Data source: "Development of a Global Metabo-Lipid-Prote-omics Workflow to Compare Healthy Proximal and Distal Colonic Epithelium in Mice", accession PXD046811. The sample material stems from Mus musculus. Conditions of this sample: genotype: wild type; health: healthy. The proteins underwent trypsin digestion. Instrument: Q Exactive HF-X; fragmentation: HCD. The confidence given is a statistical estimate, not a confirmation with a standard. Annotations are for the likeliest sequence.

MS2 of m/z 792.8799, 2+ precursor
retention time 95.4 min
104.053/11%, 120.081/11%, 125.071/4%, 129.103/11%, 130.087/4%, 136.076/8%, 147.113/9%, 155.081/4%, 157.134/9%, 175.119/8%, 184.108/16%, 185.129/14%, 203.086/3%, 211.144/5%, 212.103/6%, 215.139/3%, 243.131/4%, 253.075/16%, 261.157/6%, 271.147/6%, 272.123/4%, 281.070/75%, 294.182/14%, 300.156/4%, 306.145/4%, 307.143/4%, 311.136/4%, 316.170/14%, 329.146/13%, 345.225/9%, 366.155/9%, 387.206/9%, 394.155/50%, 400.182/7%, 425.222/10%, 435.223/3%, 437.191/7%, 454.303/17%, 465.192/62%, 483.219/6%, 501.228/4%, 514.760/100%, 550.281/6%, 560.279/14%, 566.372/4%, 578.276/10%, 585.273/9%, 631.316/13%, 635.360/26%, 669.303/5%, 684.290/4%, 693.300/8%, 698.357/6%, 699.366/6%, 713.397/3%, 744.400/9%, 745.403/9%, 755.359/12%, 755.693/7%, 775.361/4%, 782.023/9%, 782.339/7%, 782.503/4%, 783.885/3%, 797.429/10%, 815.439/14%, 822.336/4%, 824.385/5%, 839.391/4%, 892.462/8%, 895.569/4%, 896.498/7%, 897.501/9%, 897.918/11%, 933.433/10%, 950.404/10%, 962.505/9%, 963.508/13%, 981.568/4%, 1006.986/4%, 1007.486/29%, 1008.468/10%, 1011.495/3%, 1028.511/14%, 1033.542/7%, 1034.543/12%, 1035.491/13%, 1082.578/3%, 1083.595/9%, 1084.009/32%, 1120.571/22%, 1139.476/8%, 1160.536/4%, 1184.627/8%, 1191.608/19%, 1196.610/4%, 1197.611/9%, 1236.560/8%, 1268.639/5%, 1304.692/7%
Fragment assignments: 147.113 [y1 +K] | 294.182 [y2 +F] | 425.222 [y3 +M] | 635.360 [y5 +PL] | 892.462 [y7 +EQ] | 1007.486 [y8 +D] | 1120.571 [y9 +I] | 1191.608 [y10 +A] | 1304.692 [y11 +L] | 281.070 [b2 +C[+39.9949]H] | 394.155 [b3 +L] | 465.192 [b4 +A] | 578.276 [b5 +I] | 693.300 [b6 +D] | 950.404 [b8 +EQ] | 1160.536 [b10 +PL] | 129.103 [y1-H2O] | 130.087 [y1-NH3] | 253.075 [a2] | 550.281 [a5] | 300.156 [int(AID)] | 104.053 [immonium M] | 120.081 [immonium F]
Top candidate: C[+39.9949]HLAIDEQPLMFK (0.75)